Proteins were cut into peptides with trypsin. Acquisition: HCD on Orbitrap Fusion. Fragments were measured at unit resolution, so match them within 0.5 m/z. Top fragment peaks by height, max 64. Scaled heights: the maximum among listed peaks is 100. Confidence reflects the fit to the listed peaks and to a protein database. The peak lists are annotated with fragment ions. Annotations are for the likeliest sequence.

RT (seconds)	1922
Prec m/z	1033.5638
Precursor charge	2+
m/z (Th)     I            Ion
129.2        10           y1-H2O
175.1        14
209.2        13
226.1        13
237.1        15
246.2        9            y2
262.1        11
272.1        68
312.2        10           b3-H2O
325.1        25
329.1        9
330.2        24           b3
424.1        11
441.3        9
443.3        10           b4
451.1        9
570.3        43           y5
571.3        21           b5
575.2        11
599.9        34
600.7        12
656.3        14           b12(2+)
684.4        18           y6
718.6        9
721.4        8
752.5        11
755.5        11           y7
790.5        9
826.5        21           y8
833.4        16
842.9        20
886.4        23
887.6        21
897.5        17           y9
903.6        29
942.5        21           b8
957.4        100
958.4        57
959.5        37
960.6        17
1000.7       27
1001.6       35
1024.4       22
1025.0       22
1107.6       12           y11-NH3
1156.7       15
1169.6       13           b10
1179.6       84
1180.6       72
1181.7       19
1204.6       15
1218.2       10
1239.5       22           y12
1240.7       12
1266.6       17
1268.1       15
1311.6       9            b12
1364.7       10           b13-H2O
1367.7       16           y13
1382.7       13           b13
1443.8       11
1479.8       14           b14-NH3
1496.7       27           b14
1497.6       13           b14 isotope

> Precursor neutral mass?
2065.113 Da; that is (m/z − 1.00728) times 2.

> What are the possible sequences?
{"LTDLQQKDNLAAANPQVVK": 0.99}

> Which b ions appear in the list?
b3, b4, b5, b8, b10, b12, b13 and b14.

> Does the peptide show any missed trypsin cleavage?
The peptide has 1, after K7.